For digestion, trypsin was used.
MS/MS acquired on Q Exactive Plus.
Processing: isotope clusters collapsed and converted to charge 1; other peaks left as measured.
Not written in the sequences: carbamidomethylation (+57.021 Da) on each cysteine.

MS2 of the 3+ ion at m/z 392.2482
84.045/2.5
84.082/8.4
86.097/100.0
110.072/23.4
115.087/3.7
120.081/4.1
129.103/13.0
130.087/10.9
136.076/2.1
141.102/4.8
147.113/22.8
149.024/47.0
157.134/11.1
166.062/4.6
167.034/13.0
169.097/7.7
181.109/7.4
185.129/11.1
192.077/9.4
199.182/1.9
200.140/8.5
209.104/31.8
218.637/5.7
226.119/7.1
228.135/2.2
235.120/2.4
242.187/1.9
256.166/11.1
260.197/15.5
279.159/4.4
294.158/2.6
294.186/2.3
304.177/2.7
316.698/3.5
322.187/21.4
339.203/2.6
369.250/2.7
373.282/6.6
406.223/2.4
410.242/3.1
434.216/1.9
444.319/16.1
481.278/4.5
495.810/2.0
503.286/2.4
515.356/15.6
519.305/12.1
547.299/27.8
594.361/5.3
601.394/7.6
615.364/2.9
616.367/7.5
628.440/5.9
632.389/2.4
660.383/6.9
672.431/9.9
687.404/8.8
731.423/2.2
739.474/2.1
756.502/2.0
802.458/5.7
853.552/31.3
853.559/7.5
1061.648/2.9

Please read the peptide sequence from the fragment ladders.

Precursor record: m/z 392.2482 | charge 3+ | neutral mass 1173.723 Da.

In the y series, reading runs from the C-terminus and begins at water plus a proton (19.018):
y1 147.113: +128.095 = K
y2 260.197: +113.084 = L/I
y3 373.282: +113.085 = L/I
y4 444.319: +71.037 = A
y5 515.356: +71.037 = A
y6 628.440: +113.084 = L/I
y7 756.502: +128.062 = Q
y8 853.552: +97.050 = P
y10 1061.648: +208.096 = a gap that may be A + H (this step gives no order)
How far from the last y ion to MH+? 113.08 = L/I

The b-ion series, read from the N-terminus, with a start of 1.007 (one proton):
b2 185.129: +184.122 = a gap that may be A + L/I (this step gives no order)
b3 322.187: +137.058 = H
b5 547.299: +225.112 = a gap that may be P + Q (this step gives no order)
b6 660.383: +113.084 = L/I
b7 731.423: +71.040 = A
b8 802.458: +71.035 = A
The last b ion falls 354.26 short of MH+ minus water, which corresponds to a stretch of undetermined residues

From b 185.129, y 1061.648 and the neutral mass: 71.04 = A

The assignment is LAHPQLAALLK, and calculation gives its mass as 1173.723 Da. The ladders do not distinguish L from I.

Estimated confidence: near certain, 99%
Labelled peaks:
86.097	imm. L/I
209.104	int(AH)
853.552	y8
547.299	b5
110.072	imm. H
147.113	y1
322.187	b3
444.319	y4
515.356	y5
260.197	y2
129.103	y1-H2O
519.305	a5
185.129	b2
256.166	int(LAA)
157.134	a2
130.087	y1-NH3
84.082	imm. K-NH3
181.109	int(AH-CO)
226.119	int(PQ)
660.383	b6
373.282	y3
628.440	y6
802.458	b8
594.361	int(PQLAAL)
481.278	int(PQLAA)
410.242	int(PQLA)
1061.648	y10
369.250	int(LAAL)
304.177	b3-H2O
339.203	int(PQL)
84.045	imm. Q-NH3
235.120	int(HP)
632.389	a6
731.423	b7
739.474	y7-NH3
756.502	y7
495.810	y9^2
434.216	int(AHPQ)
242.187	y2-H2O